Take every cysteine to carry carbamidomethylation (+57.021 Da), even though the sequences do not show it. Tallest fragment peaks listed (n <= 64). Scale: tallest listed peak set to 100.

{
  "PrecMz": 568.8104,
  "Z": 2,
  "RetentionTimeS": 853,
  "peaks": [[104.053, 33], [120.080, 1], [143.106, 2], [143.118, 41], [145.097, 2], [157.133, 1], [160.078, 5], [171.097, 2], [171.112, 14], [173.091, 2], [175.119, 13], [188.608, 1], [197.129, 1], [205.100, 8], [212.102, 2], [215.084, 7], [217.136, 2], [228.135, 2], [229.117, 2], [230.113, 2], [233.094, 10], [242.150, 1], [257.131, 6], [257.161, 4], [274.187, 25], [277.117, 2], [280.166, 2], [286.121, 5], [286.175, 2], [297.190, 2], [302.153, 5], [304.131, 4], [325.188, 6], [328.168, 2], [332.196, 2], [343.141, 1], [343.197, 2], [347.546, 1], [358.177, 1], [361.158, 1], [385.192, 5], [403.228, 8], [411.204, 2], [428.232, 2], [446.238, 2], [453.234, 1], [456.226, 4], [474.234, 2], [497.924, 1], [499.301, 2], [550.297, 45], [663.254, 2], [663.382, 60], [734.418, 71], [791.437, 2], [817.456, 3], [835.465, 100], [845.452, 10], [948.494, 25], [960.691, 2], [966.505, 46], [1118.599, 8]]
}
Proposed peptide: GLMTALFEVR
Assignment confidence: high
Alternative assignments: nothing close
Modifications: none
Elemental formula: C51H85N13O14S
Calculated mass: 1135.6060 Da
Precursor error: +0.2 ppm
Intensity explained: 87%
Bond coverage: 8 of 9
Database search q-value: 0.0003
Observed mass: 1135.606 Da
Fragment matches: {"y7": 835.465, "y6": 734.418, "y5": 663.382, "y8": 966.505, "y4": 550.297, "a2": 143.118, "imm(M)": 104.053, "y2": 274.187, "y8-H2O": 948.494, "b2": 171.112, "y1": 175.119, "int. MT": 233.094, "y3": 403.228, "int. MT-CO": 205.100, "int. MT-H2O": 215.084, "b4-H2O": 385.192, "b3": 302.153, "int. MTA-H2O": 286.121, "int. MTA": 304.131, "y2-NH3": 257.161, "b5-H2O": 456.226, "y7-H2O": 817.456, "int. TA": 173.091, "int. FE": 277.117, "b5": 474.234, "int. TA-CO": 145.097, "int. EV": 229.117, "int. TAL": 286.175, "y5²⁺": 332.196, "imm(F)": 120.080}

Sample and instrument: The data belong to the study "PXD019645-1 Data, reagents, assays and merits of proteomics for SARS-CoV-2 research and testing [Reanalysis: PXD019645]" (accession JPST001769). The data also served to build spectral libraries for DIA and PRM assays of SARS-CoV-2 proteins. Proteolysis: trypsin. Data were collected on Orbitrap Fusion Lumos.